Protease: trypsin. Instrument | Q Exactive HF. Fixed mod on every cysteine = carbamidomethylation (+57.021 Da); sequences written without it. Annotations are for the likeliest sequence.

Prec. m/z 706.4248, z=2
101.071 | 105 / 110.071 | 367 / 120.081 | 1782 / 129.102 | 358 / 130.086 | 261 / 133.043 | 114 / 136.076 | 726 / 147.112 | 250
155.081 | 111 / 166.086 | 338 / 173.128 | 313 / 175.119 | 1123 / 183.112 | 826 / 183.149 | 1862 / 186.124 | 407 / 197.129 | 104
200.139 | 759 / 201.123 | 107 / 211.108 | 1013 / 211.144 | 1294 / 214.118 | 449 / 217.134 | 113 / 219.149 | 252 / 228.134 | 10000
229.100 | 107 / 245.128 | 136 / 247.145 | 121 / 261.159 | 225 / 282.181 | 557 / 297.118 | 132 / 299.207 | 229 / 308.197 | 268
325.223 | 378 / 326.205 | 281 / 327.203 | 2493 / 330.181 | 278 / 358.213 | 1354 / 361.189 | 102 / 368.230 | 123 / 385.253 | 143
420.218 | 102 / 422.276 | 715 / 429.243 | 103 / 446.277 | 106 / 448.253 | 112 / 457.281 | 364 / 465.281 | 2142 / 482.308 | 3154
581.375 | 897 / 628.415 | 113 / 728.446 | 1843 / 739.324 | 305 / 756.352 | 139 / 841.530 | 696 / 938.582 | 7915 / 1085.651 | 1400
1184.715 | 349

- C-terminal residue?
  Arginine, written R.

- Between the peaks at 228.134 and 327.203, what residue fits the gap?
  The spacing of 99.069 matches valine (V), whose residue mass is 99.068.

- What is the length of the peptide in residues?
  A total of 12 residues.

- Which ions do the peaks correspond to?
  175.12 -> y1 +R; 385.25 -> y3 +PL; 482.31 -> y4 +P; 581.38 -> y5 +V; 728.45 -> y6 +F; 841.53 -> y7 +I; 938.58 -> y8 +P; 1085.65 -> y9 +F; 1184.72 -> y10 +V; 228.13 -> b2 +LN; 327.20 -> b3 +V; 368.23 -> y3-NH3; 465.28 -> y4-NH3; 211.11 -> b2-NH3; 200.14 -> a2; 299.21 -> a3; 183.15 -> PI-CO internal; 186.12 -> NV-CO internal; 197.13 -> VP internal; 211.14 -> PI internal; 214.12 -> NV internal; 217.13 -> FP-CO internal; 219.15 -> VF-CO internal; 245.13 -> FP internal; 247.15 -> VF internal; 261.16 -> IF internal; 308.20 -> PPL internal; 358.21 -> FPI internal; 361.19 -> NVF internal; 457.28 -> VFPI internal; 120.08 -> immonium F

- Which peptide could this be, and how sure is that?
  LNVFPIFVPPLR
Confidence: 99%
Other possibilities: none

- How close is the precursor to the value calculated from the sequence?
  The m/z should be 706.4266 in theory, so the error is -2.6 ppm.

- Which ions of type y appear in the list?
  y1, y3, y4, y5, y6, y7, y8, y9 and y10.